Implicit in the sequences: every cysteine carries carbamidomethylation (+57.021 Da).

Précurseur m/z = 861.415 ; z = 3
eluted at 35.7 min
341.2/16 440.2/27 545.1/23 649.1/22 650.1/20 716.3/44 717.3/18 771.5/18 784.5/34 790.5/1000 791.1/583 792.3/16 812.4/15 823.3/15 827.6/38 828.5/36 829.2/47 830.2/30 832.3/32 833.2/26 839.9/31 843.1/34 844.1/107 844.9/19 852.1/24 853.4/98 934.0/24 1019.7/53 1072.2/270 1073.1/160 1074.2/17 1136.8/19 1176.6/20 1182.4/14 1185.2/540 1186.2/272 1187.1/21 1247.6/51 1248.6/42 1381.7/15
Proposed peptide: VNPEPNVIHIM(ox)GCYILGNPN(deam)GEK (confidence 80%)
Precursor neutral mass: 2581.223 Da
Assigned peaks: 440.2 [b4]; 545.1 [y5]; 716.3 [y7]; 717.3 [y7 M+1]; 790.5 [y21^3]; 829.2 [y8]; 830.2 [y8 M+1]; 934.0 [b16^2]; 1019.7 [b18^2]; 1072.2 [y19^2]; 1185.2 [y21^2]; 1247.6 [y11-H2O]; 1248.6 [y11-H2O M+1]

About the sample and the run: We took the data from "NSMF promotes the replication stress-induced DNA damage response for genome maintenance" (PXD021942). The analysed material came from Homo sapiens. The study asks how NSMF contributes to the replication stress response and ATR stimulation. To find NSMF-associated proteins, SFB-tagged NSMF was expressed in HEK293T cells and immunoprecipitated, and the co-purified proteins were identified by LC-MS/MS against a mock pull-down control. Sample details: strain: HEK293T; material: cell lysate; extract: FLAG-M2 immunoprecipitation, in-gel digest. Digest: trypsin. Spectra from Orbitrap Fusion Lumos, fragmentation method CID. The fragment scans are low resolution (about ±0.5 m/z).